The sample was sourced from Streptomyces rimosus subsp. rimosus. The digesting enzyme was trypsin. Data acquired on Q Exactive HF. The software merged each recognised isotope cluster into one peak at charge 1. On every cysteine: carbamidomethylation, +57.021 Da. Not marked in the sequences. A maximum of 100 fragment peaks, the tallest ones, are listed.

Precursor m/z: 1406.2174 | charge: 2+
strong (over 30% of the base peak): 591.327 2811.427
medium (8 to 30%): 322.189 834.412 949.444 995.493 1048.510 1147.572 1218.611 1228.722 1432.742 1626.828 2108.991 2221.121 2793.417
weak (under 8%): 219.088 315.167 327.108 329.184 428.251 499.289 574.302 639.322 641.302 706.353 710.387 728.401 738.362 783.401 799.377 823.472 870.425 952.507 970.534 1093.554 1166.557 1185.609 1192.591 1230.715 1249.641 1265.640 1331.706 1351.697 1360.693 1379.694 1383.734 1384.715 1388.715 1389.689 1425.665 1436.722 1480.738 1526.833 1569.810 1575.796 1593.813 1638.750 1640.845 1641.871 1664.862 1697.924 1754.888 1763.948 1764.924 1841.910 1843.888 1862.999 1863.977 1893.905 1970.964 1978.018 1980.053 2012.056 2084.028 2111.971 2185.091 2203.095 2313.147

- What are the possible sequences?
  VGSALAQTLESQGHTIAVVDQDPTAFR
Posterior probability: 0.99

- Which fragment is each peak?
  2811.427 precursor | 591.327 y5 | 2221.121 b22 | 834.412 y7 | 1626.828 y15 | 1432.742 y13 | 1048.510 y9 | 1147.572 y10 | 949.444 y8 | 1218.611 y11 | 322.189 y2 | 1970.964 y18 | 1593.813 b16 | 1978.018 b20 | 1841.910 y17 | 1331.706 y12 | 1379.694 b14 | 1664.862 b17 | 2185.091 y20 | 1575.796 b16-H2O | 1569.810 y14 | 1763.948 b18 | 2084.028 y19 | 1480.738 b15 | 1754.888 y16 | 706.353 y6 | 2313.147 y21 | 1192.591 y22 2+ | 2203.095 b22-H2O | 970.534 b10 | 823.472 b9-H2O | 1862.999 b19 | 728.401 b8 | 329.184 GSAL internal | 1351.697 a14 | 315.167 b4 | 428.251 b5 | 952.507 b10-H2O | 710.387 b8-H2O | 574.302 y5-NH3 | 499.289 b6 | 1185.609 b12

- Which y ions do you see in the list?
  y2, y5, y6, y7, y8, y9, y10, y11, y12, y13, y14, y15, y16, y17, y18, y19, y20, y21 and y22.

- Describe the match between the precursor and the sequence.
  Against the calculated m/z of 1406.2172, the error is +0.1 ppm.

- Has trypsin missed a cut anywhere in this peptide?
  Zero.